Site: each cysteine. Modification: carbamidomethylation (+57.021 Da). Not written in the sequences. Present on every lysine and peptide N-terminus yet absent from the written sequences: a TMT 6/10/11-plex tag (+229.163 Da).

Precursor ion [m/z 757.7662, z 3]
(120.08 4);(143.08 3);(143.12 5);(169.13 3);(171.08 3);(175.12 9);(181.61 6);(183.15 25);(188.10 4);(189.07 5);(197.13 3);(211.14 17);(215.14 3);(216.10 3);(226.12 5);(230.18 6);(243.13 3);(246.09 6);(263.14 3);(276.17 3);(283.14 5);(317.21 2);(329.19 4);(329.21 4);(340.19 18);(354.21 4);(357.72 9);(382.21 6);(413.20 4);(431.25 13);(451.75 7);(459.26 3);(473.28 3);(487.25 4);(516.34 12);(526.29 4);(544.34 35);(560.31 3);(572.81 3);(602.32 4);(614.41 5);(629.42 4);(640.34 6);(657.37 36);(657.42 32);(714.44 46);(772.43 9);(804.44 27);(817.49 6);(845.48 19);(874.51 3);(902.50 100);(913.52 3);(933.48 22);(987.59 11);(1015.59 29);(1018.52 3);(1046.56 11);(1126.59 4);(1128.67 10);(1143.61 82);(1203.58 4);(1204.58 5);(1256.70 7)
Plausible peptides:
  SNLIGMGILPLEFPQGVTR | near certain, 99%
Formula: C100[13C]4H172N25[15N]O28S
Precursor error: +4.8 ppm
Bond coverage: 14 of 18
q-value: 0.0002
Source protein: Aconitate hydratase A (acnA, P25516)
Residues: 804-822
Organism: Escherichia coli
Measured neutral mass: 2270.277 Da
Annotated peaks: 902.50 = b7, 1143.61 = y10, 714.44 = b5, 657.37 = y6, 544.34 = b3, 657.42 = b4, 1015.59 = b8, 804.44 = y7, 183.15 = LP-CO internal, 933.48 = y8, 845.48 = b6, 340.19 = PLE internal, 211.14 = LP internal, 516.34 = a3, 1046.56 = y9, 987.59 = a8, 1128.67 = b9, 175.12 = y1, 1256.70 = y11, 246.09 = GMG internal, 640.34 = y6-NH3, 817.49 = a6, 382.21 = PQGV internal, 226.12 = PQ internal, 189.07 = GM internal, 283.14 = PQG internal, 487.25 = PLEF internal, 329.19 = y6++, 120.08 = immonium F, 1126.59 = y10-NH3, 276.17 = y2, 243.13 = LE internal, 874.51 = a7, 215.14 = LE-CO internal, 560.31 = y5

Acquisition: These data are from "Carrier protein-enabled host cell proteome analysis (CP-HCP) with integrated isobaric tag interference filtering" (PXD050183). This sample is of Escherichia coli origin. The peptides come from proteins digested with trypsin. Acquired on Orbitrap Fusion with HCD.